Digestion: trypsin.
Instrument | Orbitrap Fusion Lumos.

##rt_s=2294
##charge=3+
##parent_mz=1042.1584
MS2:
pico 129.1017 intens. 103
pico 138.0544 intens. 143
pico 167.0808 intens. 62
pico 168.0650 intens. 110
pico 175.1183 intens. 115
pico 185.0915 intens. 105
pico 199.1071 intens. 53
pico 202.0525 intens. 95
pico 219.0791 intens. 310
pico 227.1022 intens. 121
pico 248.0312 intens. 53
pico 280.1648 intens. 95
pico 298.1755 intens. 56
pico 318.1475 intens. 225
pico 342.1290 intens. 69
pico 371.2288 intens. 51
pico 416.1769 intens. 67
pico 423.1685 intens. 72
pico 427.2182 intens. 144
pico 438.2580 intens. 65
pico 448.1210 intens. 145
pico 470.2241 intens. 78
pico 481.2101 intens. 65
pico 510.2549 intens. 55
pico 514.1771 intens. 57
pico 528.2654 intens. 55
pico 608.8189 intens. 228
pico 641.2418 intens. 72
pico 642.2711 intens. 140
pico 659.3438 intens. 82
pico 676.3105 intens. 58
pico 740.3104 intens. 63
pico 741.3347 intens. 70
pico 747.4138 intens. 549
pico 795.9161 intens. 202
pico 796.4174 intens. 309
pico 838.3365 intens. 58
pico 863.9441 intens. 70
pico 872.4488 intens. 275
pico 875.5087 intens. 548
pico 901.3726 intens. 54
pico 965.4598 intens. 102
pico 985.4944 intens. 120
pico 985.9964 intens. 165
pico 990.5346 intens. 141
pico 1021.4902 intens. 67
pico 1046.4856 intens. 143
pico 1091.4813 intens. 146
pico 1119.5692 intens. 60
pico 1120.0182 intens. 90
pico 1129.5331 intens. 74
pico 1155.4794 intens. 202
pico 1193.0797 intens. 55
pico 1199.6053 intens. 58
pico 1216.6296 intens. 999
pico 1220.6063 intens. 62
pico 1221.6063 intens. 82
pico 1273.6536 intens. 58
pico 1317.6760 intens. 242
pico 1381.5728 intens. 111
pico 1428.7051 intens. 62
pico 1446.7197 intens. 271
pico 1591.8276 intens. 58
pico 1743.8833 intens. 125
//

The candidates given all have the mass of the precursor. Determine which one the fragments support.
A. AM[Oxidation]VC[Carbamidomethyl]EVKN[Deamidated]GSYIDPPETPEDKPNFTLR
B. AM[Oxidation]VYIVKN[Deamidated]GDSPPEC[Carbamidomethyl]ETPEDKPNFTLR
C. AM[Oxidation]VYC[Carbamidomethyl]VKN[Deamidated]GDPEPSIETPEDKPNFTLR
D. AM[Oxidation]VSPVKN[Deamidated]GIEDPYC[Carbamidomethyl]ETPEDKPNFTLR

Chosen: C (AM[Oxidation]VYC[Carbamidomethyl]VKN[Deamidated]GDPEPSIETPEDKPNFTLR).

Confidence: probable
Matched peaks:
| m/z | ion |
|---|---|
| 1216.63 | y10 |
| 747.41 | y6 |
| 875.51 | y7 |
| 219.08 | b2 |
| 872.45 | y15++ |
| 1446.72 | y12 |
| 1317.68 | y11 |
| 608.82 | y10++ |
| 318.15 | b3 |
| 1155.48 | b10 |
| 986.00 | y17++ isotope |
| 1091.48 | b10-CH4SO |
| 427.22 | internal EPSI |
| 990.53 | y8 |
| 1743.88 | y15 |
| 227.10 | internal PE |
| 985.49 | y17++ |
| 175.12 | y1 |
| 1381.57 | b12 |
| 185.09 | internal PS |
| 280.16 | internal PSI-H2O |
| 1120.02 | y20-H2O++ |
| 659.34 | y11++ |
| 470.22 | internal PEDK |
| 641.24 | b5 |
| 423.17 | internal VYC[Carbamidomethyl] |
| 342.13 | internal DPE |
| 416.18 | internal KN[Deamidated]GD |
| 438.26 | y7++ |
| 481.21 | b4 |
| 740.31 | b6 |
| 1428.71 | y12-H2O |
| 167.08 | internal PS-H2O |
| 1119.57 | y9 |
| 676.31 | b6-CH4SO |
| 1199.61 | y10-NH3 |
| 298.18 | internal PSI |
| 1193.08 | y21++ |
| 528.27 | internal PSIET |
| 199.11 | internal TP |